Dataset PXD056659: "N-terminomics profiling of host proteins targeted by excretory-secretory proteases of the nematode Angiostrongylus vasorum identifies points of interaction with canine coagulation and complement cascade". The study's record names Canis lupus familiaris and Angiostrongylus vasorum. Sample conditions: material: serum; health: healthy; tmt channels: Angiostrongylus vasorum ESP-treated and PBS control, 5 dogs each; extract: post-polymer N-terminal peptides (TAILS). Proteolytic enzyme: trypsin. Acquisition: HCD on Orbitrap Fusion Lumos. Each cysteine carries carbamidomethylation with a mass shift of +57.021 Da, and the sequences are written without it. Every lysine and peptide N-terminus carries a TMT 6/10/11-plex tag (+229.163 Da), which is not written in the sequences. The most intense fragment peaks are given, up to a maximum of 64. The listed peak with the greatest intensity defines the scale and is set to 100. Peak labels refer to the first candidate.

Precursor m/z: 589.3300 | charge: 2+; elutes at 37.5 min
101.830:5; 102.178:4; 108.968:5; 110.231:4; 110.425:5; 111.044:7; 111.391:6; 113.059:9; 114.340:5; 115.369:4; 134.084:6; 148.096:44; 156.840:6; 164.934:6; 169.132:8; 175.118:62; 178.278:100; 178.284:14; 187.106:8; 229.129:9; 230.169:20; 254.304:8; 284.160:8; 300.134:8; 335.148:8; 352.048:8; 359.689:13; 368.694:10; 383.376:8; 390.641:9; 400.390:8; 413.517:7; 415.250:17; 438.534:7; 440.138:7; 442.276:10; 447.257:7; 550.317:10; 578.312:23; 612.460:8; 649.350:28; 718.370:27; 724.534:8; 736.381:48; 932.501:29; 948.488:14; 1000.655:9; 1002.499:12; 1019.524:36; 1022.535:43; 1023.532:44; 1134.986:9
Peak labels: 175.12 [y1+], 229.13 [y2-NH3+], 230.17 [whole tag], 284.16 [int SPV], 415.25 [b2+], 442.28 [y4+], 550.32 [a3+], 578.31 [b3+], 649.35 [b4+], 718.37 [b5-H2O+], 736.38 [b5+], 932.50 [b7+]
Putative peptide: GQYASPVAR, probability 99%
Precursor error: +0.0 ppm
Explained intensity: 35%
Bonds covered: 6 of 8
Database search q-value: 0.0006
Specificity: one end was not made by the enzyme
Order not shown by the fragments: G1-Q2, P6-V7